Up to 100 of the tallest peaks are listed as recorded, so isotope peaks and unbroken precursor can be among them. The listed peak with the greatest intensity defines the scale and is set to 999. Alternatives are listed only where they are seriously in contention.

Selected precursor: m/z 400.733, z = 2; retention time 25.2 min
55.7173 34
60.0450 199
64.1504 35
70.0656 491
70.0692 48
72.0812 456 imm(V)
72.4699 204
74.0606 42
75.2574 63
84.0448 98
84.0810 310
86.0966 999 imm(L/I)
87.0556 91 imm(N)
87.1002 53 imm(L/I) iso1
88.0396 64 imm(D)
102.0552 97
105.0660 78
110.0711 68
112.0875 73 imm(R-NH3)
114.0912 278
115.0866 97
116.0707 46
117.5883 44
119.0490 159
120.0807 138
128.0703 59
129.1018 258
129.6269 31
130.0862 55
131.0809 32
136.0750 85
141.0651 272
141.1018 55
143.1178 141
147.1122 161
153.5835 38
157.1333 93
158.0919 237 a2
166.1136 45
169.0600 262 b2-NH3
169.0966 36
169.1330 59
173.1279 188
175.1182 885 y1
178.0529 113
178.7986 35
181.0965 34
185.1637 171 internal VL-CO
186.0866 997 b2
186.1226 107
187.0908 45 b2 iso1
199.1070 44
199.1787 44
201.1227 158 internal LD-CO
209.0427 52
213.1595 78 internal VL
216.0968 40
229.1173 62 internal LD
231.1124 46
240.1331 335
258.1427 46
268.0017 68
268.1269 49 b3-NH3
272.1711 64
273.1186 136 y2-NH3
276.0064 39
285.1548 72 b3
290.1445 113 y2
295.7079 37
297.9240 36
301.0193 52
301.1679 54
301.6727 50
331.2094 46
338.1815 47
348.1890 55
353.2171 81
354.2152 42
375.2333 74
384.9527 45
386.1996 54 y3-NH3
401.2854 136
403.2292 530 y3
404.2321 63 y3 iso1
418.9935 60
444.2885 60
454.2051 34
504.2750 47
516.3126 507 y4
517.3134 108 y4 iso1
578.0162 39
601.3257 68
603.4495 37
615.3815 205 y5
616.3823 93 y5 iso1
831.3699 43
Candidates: {"ANVLLDR": "99%"}
Modified residues: none | Formula: C34H61N11O11 | Theoretical neutral mass: 799.4552 Da | Backbone bonds with an ion: 5 of 6 | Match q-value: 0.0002 | Protein match: Large ribosomal subunit protein bL20 (rplT, A0A0K2G7B9) | Location: 86-92 | Organism: Nitrospira moscoviensis | Observed mass: 799.451 Da | Stretches of unproven order: A1-N2

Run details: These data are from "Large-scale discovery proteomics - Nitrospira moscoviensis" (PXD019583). Sample: Nitrospira moscoviensis. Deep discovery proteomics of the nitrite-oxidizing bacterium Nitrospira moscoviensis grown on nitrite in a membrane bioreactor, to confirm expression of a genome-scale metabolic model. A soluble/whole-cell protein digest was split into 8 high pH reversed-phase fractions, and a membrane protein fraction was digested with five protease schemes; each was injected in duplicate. The sample: run type: fraction series; strain: M-1; genome: NZ_CP011801.1; material: cells; medium: NOB mineral salts medium with nitrite; setting: membrane bioreactor, steady state; extract: soluble protein fraction, high pH reversed-phase fractionated; fraction: high pH fraction 2. Protease: trypsin. The data come from Q Exactive.